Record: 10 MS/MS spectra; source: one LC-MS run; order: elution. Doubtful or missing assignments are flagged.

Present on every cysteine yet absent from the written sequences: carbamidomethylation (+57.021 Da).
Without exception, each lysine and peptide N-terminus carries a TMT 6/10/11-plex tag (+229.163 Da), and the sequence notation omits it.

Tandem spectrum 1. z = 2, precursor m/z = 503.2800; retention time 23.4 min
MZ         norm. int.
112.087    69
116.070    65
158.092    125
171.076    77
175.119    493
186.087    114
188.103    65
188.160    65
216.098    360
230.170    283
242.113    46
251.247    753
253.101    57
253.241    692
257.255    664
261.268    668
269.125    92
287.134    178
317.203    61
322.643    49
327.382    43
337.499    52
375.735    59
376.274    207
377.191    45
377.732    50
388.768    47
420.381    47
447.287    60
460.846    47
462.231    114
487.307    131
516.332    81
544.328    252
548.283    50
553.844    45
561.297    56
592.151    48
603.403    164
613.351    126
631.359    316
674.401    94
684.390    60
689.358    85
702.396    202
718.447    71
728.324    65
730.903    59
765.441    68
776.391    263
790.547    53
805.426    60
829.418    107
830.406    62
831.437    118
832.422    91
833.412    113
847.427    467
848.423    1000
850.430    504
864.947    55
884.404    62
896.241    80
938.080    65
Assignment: SQVSAER
ID confidence: 0.90
Modifications: only the fixed ones
Precursor mass error: +0.1 ppm
Protein's organism: Mytilus galloprovincialis
Fragment annotation:
112.087: immonium R-NH3
158.092: y1-NH3+
175.119: y1+
230.170: cleaved tag
287.134: y2-NH3+
317.203: b1+
462.231: y4+
516.332: a3+
544.328: b3+
561.297: y5+
613.351: b4-H2O+
631.359: b4+
674.401: a5+
684.390: b5-H2O+
689.358: y6+
702.396: b5+
831.437: b6+

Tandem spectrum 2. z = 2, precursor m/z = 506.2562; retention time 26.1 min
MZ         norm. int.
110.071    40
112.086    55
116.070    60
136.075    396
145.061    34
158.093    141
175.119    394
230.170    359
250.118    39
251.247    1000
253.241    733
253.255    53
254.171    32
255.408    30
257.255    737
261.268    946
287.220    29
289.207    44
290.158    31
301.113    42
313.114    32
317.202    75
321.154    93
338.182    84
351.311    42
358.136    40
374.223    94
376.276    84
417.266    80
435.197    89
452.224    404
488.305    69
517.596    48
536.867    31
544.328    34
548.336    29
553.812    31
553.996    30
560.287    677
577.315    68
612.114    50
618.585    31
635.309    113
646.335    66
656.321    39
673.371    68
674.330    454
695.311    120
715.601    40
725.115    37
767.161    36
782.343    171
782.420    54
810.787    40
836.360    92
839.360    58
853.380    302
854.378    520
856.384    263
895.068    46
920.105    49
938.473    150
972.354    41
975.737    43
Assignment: SGADNYR
ID confidence: 0.65
Alternative assignments: another sequence or form (0.35)
Fragment annotation:
112.086: immonium R-NH3
136.075: immonium Y
158.093: y1-NH3+
175.119: y1+
230.170: cleaved tag
289.207: a1+
301.113: int. ADN
317.202: b1+
321.154: y2-NH3+
338.182: y2+
358.136: int. GADN
374.223: b2+
417.266: a3+
435.197: y3-NH3+
452.224: y3+
560.287: b4+
646.335: a5+
656.321: b5-H2O+
674.330: b5+
695.311: y6+

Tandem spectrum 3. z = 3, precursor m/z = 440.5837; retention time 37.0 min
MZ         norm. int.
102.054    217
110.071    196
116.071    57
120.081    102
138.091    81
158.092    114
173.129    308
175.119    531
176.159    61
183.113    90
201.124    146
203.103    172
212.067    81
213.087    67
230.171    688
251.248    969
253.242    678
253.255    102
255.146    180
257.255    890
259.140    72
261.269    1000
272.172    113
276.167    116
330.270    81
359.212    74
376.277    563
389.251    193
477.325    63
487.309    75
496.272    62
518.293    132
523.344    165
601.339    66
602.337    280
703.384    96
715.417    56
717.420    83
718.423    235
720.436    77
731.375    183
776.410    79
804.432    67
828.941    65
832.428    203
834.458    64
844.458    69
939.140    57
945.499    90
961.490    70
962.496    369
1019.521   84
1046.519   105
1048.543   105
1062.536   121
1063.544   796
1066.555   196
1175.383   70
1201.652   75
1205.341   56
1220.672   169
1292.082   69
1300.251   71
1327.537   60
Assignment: no peptide assigned

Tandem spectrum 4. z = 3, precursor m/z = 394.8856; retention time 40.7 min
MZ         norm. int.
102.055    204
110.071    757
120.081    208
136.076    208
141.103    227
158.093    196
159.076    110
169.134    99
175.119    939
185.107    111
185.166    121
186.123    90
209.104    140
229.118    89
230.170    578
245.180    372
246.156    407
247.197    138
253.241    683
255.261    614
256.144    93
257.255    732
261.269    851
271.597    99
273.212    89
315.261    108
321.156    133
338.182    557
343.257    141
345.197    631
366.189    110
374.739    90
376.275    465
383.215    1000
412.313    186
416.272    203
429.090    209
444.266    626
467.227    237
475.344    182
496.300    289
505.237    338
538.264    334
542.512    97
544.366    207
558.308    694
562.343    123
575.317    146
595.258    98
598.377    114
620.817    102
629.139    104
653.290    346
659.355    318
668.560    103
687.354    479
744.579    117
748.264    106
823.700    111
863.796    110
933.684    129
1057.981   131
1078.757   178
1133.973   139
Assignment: DVNEIHAR
ID confidence: 0.98
Modifications: only the fixed ones
Precursor mass error: -0.5 ppm
Protein's organism: Mytilus galloprovincialis
Fragment annotation:
102.055: immonium E
110.071: immonium H
158.093: y1-NH3+
175.119: y1+
230.170: cleaved tag
246.156: y2+
345.197: b1+
366.189: y3-NH3+
383.215: y3+
416.272: a2+
444.266: b2+
496.300: y4+
558.308: b3+
659.355: a4+
687.354: b4+

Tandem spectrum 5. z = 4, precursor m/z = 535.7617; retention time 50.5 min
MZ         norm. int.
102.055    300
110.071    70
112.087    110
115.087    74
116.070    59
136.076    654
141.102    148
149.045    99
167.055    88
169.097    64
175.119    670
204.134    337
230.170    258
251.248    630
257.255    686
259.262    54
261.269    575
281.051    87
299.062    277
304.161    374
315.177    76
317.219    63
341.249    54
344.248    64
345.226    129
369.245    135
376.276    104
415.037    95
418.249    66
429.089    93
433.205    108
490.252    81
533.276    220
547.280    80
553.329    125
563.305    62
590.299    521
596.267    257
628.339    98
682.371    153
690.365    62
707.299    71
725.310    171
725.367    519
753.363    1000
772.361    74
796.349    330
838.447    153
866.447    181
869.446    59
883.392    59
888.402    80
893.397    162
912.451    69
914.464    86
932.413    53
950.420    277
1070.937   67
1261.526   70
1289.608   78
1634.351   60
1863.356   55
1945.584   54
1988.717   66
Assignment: RPSEYGDRGPAEYEER
ID confidence: 0.99
Modifications: only the fixed ones
Precursor mass error: -0.3 ppm
Protein's organism: Mytilus galloprovincialis
Fragment annotation:
102.055: immonium E
112.087: immonium R-NH3
136.076: immonium Y
175.119: y1+
230.170: cleaved tag
304.161: y2+
433.205: y3+
553.329: b3-NH3+
596.267: y4+
682.371: b4-NH3+
707.299: y5-H2O+
725.310: y5+
796.349: y6+
893.397: y7+
932.413: y8-H2O+
950.420: y8+

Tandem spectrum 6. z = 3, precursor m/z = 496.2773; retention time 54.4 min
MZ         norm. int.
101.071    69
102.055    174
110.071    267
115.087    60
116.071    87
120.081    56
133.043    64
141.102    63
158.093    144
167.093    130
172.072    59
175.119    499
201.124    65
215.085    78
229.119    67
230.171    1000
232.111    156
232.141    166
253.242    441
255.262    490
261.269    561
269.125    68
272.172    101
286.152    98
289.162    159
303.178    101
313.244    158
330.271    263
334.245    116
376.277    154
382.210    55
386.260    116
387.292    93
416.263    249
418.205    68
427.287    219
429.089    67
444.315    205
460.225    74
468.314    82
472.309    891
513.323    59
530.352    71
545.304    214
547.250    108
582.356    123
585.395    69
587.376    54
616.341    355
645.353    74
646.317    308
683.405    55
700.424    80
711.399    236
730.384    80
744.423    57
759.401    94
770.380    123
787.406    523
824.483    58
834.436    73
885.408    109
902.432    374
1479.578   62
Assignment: RVNEIVEENR
ID confidence: 0.98
Modifications: only the fixed ones
Precursor mass error: -0.1 ppm
Protein's organism: Mytilus galloprovincialis
Fragment annotation:
102.055: immonium E
158.093: y1-NH3+
175.119: y1+
230.171: cleaved tag
289.162: y2+
418.205: y3+
468.314: b2-NH3+
547.250: y4+
582.356: b3-NH3+
646.317: y5+
711.399: b4-NH3+
759.401: y6+
824.483: b5-NH3+

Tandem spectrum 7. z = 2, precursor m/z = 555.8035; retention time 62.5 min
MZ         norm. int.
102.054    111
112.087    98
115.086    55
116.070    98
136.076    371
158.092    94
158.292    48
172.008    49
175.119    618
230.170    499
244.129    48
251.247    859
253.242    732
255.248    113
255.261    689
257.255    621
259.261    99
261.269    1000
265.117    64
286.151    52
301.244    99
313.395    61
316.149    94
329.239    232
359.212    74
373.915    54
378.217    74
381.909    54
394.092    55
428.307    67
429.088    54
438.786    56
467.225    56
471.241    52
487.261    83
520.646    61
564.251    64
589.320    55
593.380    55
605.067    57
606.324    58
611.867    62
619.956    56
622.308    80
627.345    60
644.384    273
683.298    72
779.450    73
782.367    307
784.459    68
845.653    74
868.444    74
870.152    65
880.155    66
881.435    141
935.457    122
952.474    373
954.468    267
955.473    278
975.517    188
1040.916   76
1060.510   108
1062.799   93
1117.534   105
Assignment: none found

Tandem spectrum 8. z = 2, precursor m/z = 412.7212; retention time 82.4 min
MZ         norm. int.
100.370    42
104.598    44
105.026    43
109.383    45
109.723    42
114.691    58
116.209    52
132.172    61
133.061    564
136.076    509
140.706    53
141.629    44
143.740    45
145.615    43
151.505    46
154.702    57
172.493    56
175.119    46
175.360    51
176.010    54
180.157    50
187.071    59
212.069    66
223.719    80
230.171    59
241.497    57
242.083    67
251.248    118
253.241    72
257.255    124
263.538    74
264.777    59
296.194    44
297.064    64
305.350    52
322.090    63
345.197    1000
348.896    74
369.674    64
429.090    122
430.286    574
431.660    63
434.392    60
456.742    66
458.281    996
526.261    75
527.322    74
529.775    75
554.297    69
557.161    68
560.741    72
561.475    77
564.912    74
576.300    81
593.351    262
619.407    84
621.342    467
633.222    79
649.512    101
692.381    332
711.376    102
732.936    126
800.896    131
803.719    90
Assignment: no peptide assigned

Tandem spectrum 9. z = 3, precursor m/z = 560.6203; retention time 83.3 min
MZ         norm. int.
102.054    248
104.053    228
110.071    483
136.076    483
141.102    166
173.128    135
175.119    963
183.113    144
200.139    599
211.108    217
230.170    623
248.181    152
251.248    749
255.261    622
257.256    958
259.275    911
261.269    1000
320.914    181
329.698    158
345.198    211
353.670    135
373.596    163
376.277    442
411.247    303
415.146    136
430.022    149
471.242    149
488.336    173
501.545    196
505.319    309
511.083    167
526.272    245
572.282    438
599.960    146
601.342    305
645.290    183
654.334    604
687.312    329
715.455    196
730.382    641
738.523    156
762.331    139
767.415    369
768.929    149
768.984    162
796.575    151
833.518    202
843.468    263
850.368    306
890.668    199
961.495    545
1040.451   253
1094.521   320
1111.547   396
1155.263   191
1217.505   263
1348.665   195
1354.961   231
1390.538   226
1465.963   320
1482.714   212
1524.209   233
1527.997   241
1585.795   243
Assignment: none found

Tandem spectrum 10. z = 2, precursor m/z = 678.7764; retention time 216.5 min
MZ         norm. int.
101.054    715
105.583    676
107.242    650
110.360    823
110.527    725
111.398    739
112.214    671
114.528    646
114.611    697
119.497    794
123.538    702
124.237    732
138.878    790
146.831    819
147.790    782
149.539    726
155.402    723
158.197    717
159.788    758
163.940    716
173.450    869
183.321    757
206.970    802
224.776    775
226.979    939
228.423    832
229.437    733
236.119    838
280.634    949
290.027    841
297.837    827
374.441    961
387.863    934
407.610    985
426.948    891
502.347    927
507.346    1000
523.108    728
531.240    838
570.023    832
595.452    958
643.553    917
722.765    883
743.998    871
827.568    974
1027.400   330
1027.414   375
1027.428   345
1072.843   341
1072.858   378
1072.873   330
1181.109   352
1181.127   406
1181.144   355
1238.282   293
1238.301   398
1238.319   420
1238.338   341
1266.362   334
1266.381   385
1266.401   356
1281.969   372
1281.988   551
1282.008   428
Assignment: no reliable match

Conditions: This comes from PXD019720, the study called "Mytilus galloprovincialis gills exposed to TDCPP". The sample under study is from Mytilus galloprovincialis. The peptides come from proteins digested with trypsin. Acquisition instrument: LTQ Orbitrap Elite.